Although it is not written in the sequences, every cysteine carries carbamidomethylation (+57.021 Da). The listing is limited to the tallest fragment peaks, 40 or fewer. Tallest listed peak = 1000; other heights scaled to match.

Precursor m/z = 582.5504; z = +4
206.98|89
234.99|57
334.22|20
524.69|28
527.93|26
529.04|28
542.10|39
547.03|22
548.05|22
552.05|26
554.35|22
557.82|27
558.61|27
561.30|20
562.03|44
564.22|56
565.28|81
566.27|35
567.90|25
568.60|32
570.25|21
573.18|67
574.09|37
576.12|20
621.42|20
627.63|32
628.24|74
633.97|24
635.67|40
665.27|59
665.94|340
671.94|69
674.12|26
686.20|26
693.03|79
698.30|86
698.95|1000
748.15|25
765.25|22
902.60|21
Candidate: unidentified

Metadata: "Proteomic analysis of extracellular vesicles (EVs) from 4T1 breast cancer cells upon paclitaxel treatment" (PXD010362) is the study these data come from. Source species: Mus musculus. Sample conditions: strain: 4T1; material: extracellular vesicles; treatment: vehicle (cremophor); time: 72 h; medium: EV-depleted medium with 5% FBS. Instrument | LTQ Orbitrap Elite. Expect fragment mass errors of up to 0.5 m/z.